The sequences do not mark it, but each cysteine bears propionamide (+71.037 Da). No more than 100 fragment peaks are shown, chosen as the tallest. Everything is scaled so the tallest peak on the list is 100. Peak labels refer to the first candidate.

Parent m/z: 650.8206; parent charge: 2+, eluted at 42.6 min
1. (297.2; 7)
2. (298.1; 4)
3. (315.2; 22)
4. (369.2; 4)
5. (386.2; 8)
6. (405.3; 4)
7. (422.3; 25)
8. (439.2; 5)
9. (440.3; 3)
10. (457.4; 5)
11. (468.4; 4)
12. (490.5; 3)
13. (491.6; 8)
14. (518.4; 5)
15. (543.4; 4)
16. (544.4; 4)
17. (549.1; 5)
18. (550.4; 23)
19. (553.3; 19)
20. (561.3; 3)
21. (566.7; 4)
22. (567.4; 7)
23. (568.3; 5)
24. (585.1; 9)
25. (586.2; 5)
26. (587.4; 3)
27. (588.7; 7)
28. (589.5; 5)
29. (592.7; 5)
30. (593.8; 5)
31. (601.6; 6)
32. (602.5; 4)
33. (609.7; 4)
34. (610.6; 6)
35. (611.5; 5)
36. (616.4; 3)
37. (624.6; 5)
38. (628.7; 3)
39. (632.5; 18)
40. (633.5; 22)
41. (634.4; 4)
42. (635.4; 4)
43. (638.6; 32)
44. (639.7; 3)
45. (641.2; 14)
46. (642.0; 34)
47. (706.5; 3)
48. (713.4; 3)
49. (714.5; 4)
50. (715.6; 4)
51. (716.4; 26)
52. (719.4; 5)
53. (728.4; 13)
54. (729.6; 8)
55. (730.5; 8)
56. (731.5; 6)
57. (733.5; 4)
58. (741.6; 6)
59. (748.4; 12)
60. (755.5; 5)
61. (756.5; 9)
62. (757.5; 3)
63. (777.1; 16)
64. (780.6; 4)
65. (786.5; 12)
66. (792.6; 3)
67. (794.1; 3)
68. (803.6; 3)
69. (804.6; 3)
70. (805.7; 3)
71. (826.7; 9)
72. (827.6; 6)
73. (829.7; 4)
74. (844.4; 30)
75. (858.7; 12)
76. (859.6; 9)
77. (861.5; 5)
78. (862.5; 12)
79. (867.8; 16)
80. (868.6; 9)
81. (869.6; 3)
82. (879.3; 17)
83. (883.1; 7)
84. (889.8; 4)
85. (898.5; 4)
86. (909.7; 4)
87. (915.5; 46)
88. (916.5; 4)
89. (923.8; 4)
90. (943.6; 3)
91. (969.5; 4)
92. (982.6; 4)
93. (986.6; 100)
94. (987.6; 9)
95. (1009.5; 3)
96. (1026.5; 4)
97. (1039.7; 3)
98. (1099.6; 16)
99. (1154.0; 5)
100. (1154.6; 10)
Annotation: 297.2 b3-H2O | 315.2 b3 | 369.2 b4-NH3 | 386.2 b4 | 405.3 y3-NH3 | 422.3 y3 | 439.2 b5-H2O | 457.4 b5 | 550.4 y9 2+ | 553.3 y4 | 567.4 b6-H2O | 642.0 p-H2O 2+ | 716.4 y5 | 748.4 b7 | 844.4 y6 | 862.5 b8-NH3 | 879.3 b8 | 898.5 y7-NH3 | 915.5 y7 | 916.5 y7 iso1 | 969.5 y8-NH3 | 986.6 y8 | 987.6 y8 iso1 | 1009.5 b9-NH3 | 1026.5 b9 | 1099.6 y9 | 1154.6 b10
Shortlist: {"NSIAAQYMFQK": "confident, 99%"}
Mods: none; Precursor error: -1.2 ppm; Matched intensity: 50%; Neutral mass: 1299.627 Da

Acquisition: Sample details: run type: fraction series; organism: Methanosaeta and Candidatus Velamenicoccus archaeovorus (enrichment culture); material: cells; medium: methanogenic medium with limonene as carbon source; extract: 10 000 S pellet (10kS cells); fraction: gel slice 10. Peptides were produced with trypsin as the protease. Instrument and fragmentation method: LTQ Orbitrap Velos, CID. Fragment m/z values are accurate only to about 0.5.